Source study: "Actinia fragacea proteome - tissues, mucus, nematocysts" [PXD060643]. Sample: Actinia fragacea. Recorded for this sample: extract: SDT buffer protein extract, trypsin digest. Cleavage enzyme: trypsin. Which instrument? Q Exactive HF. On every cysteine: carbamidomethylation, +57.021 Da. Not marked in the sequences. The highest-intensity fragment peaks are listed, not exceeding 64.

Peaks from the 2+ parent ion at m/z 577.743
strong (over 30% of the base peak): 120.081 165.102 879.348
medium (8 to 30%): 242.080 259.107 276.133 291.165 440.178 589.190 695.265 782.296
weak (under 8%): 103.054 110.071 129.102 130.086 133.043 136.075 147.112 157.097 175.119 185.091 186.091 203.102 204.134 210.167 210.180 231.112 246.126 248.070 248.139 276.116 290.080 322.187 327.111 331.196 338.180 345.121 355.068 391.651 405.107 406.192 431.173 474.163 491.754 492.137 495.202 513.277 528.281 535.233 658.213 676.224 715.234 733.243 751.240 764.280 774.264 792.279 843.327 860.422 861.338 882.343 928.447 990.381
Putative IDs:
#1 FQPSCEDSGK | confident
Mods: only the fixed ones | Calculated monoisotopic mass: 1153.4710 Da | Share of listed intensity explained: 75% | Bond coverage: 8 of 9 | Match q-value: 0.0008
Ion assignments:
147.11 → y1
204.13 → y2
291.17 → y3
406.19 → y4
535.23 → y5
695.27 → y6
782.30 → y7
391.65 → y7++
879.35 → y8
440.18 → y8++
276.13 → b2
129.10 → y1-H2O
130.09 → y1-NH3
764.28 → y7-H2O
861.34 → y8-H2O
431.17 → y8-H2O++
495.20 → y9-H2O++
259.11 → b2-NH3
248.14 → a2
157.10 → internal PS-CO
185.09 → internal PS
248.07 → internal SC
290.08 → internal CE
327.11 → internal PSC-H2O
345.12 → internal PSC
405.11 → internal CED
474.16 → internal PSCE
492.14 → internal SCED
589.19 → internal PSCED
676.22 → internal PSCEDS
120.08 → imm F
133.04 → imm C(cam)